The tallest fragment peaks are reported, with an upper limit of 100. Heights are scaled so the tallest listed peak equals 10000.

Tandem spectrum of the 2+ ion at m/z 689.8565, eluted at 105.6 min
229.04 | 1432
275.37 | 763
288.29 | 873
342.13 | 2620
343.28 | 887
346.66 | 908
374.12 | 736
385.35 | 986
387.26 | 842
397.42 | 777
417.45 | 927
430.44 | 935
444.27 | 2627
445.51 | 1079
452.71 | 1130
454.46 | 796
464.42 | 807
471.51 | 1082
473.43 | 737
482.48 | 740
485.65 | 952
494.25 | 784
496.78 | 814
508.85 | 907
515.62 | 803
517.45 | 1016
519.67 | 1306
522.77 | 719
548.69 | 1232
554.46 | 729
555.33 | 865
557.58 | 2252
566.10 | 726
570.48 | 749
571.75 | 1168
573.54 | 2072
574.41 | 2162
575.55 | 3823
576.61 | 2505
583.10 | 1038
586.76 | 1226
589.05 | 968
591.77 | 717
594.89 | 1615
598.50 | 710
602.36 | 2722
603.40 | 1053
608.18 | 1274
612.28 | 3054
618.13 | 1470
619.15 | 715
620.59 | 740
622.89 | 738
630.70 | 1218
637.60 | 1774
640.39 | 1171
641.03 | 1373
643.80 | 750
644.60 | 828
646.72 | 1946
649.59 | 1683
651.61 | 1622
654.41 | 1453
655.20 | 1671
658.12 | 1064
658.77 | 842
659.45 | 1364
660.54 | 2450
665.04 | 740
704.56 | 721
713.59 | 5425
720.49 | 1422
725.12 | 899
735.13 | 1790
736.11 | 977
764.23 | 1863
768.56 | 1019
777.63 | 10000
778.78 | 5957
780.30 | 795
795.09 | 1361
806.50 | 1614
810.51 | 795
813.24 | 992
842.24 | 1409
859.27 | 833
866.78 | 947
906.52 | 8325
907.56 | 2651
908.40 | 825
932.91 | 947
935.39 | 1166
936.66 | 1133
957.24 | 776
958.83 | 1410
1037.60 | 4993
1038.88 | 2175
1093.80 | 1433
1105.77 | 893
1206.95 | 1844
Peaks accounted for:
387.26,y3
444.27,y4
573.54,y5
720.49,y6
777.63,y7
906.52,y8
1037.60,y9
229.04,b2
342.13,b3
473.43,b4
602.36,b5
659.45,b6
806.50,b7
935.39,b8
1105.77,b10
574.41,a5
603.40,b5 13C
778.78,y7 13C
907.56,y8 13C
Peptide call: DLLMEGFEGLVR
Match probability: 99%
Elemental formula: C61H99N15O19S | Monoisotopic mass: 1377.6962 Da | Error: +1.6 ppm | Matched intensity: 35% | Bonds covered: 9 of 11 | Measured neutral mass: 1377.698 Da | Stretches of unproven order: D1-L2, V11-R12

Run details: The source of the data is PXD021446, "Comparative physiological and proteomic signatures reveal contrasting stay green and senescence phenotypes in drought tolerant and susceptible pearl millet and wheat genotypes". Organisms in this study: Triticum aestivum and [Pennisetum] glaucum subsp. monodii. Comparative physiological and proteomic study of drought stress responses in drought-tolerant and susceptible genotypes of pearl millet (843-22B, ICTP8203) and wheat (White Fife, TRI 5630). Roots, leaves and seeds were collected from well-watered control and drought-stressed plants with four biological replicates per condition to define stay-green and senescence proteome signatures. Sample conditions: extract: total protein, SDS-PAGE pre-fractionated, in-gel tryptic digest. The proteins underwent trypsin digestion. Instrument: LTQ Orbitrap Elite (fragmentation by CID). Fragment m/z values are accurate only to about 0.5.